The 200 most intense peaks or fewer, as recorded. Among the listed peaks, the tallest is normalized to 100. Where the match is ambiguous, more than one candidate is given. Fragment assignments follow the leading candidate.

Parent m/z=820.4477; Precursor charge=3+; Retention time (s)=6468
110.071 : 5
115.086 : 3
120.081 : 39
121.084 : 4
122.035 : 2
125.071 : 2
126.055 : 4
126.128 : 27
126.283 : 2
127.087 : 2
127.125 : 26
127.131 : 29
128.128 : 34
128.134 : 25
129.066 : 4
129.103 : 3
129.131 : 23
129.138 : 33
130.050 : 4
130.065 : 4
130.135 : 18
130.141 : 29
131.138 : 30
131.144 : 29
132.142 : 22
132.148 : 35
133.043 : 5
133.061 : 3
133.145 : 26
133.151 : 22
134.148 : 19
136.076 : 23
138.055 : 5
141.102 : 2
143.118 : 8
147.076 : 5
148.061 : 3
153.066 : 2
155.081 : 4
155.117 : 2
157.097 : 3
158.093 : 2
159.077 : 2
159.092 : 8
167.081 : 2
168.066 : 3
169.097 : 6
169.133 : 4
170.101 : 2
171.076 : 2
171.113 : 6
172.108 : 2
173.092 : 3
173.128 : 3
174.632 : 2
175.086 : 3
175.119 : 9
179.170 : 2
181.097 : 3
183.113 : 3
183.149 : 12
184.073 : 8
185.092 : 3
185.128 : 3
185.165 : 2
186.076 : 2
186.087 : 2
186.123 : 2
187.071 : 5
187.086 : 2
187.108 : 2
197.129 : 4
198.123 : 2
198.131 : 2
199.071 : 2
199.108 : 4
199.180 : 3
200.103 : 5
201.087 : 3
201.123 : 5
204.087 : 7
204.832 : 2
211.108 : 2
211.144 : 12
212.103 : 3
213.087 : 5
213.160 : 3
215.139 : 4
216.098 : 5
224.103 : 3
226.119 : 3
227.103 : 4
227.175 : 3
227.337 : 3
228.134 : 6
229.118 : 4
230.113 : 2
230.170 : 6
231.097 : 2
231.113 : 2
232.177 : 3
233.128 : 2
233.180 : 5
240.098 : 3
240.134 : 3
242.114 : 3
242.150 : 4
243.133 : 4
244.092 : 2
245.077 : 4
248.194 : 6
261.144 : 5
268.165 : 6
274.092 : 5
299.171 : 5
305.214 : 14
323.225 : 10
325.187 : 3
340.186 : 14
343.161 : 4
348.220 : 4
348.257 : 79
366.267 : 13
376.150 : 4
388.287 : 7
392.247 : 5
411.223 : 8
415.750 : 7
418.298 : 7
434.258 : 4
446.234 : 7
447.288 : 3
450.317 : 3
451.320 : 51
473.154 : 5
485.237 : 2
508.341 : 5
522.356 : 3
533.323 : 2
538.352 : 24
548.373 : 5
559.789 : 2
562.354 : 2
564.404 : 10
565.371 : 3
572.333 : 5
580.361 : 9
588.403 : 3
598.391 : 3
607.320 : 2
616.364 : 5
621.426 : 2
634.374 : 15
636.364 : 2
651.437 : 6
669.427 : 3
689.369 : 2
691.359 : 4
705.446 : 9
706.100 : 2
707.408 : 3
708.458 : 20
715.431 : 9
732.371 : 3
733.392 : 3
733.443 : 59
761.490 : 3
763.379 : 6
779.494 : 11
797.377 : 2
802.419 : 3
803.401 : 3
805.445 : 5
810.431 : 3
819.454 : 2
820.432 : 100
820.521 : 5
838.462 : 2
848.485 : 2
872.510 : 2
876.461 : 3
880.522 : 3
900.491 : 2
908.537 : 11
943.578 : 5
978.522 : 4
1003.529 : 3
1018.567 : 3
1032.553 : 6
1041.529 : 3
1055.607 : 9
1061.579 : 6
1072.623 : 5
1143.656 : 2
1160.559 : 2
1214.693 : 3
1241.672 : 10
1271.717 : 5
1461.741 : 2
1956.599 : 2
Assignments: 148.061 y1 +E, 261.144 y2 +L, 434.258 b1 +[+304.2071]-E, 533.323 b2 +V, 634.374 b3 +T, 733.443 b4 +V, 943.578 b6 +PL, 1072.623 b7 +E, 1143.656 b8 +A, 1214.693 b9 +A, 1271.717 b10 +G, 130.050 y1-H2O, 243.133 y2-H2O, 616.364 b3-H2O, 715.431 b4-H2O, 705.446 a4, 305.214 whole tag, 126.128 reporter, 127.125 reporter, 127.131 reporter, 128.128 reporter, 128.134 reporter, 129.131 reporter, 129.138 reporter, 130.135 reporter, 130.141 reporter, 131.138 reporter, 131.144 reporter, 132.142 reporter, 132.148 reporter, 133.145 reporter, 133.151 reporter, 134.148 reporter
Rank 1: [+304.2071]-EVTVPLEAAGPLVSDMTAILE - 0.90
Formula: C103[13C]7H184N22[15N]2O36S; Calculated monoisotopic mass: 2458.3201 Da; Precursor mass error: +0.5 ppm; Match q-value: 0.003; Source protein: Microtubule-associated protein 4 (Map4, Q5M7W5); Position in protein: 434-454; Observed mass: 2458.321 Da; Termini: one end was not made by the enzyme; Order not shown by the fragments: P5-L6, P11-I19

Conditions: Species sampled: Rattus norvegicus. Sample conditions: material: hippocampus; time: young adult (8 weeks old at start); tmt mix: ethanol gavage and water gavage rats; fraction: 21. The digestion used trypsin. The mass spectrometer used for acquisition was Q Exactive HF.